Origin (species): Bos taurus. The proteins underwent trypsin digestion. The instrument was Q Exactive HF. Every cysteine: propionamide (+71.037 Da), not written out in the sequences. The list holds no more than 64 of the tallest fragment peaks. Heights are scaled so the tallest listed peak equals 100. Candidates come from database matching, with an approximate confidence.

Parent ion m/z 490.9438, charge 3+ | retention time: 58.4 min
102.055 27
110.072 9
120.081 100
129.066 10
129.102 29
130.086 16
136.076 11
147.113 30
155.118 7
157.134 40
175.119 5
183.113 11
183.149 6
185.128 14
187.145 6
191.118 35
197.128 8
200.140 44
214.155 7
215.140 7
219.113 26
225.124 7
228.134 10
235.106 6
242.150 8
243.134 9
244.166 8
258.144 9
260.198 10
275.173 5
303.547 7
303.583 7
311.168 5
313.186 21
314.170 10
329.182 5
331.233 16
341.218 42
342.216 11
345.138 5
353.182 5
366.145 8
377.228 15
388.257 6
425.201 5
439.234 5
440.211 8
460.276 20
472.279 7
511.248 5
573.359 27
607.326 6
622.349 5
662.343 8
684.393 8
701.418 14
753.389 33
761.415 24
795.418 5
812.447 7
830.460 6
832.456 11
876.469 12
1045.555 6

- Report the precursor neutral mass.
  Evaluating 3 × (m/z − 1.00728) gives 1469.810 Da.

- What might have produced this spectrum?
  AIQLSGAEQLEALK
How sure: 99%

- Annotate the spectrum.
  * 157.13 = a2
* 147.11 = y1
* 129.10 = y1-H2O
* 573.36 = y5
* 102.06 = immonium E
* 313.19 = b3
* 460.28 = y4
* 130.09 = y1-NH3
* 331.23 = y3
* 185.13 = b2
* 701.42 = y6
* 314.17 = LEA internal
* 260.20 = y2
* 258.14 = LSG internal
* 684.39 = y6-NH3
* 812.45 = y7-H2O
* 830.46 = y7
* 1045.56 = y10
* 329.18 = QLS internal
* 345.14 = SGAE internal
* 311.17 = QLS-H2O internal